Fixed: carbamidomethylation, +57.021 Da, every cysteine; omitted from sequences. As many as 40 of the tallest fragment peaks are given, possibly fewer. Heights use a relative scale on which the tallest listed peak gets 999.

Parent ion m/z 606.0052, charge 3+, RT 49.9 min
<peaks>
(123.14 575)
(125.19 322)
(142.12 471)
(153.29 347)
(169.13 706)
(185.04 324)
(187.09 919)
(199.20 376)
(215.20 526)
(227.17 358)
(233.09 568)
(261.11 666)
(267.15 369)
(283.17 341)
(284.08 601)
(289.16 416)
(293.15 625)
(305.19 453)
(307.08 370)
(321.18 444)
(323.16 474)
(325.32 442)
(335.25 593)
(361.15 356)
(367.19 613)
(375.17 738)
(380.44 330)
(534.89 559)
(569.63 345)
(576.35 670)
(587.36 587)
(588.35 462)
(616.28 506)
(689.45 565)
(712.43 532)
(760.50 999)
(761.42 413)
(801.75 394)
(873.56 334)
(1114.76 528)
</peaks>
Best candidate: ITPYNLGALIALYEHK
Confidence: 90%
Mods: none; Elemental formula: C86H134N20O23; Mass error: +0.4 ppm; From protein: Glucose-6-phosphate isomerase (pgi, P57636); Location: 477-492; Observed mass: 1814.994 Da; Order not fixed by the main ion series: I1-T2, P3-L6, G7-L9, Y13-K16
Identified fragments: 760.50 is y6, 576.35 is y4, 689.45 is y5, 534.89 is y14+++, 1114.76 is y10, 215.20 is b2, 761.42 is y6 M+1, 801.75 is y14++, 873.56 is y7

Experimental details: Organism(s): Buchnera aphidicola str. APS (Acyrthosiphon pisum). The sample: strain: APS (symbiont of Acyrthosiphon pisum); material: Buchnera cells isolated from pea aphids; host: Acyrthosiphon pisum line LSR1, 4th instar. The proteins had been digested by trypsin. Instrument | Orbitrap Fusion. The fragment scans are low resolution (about ±0.5 m/z).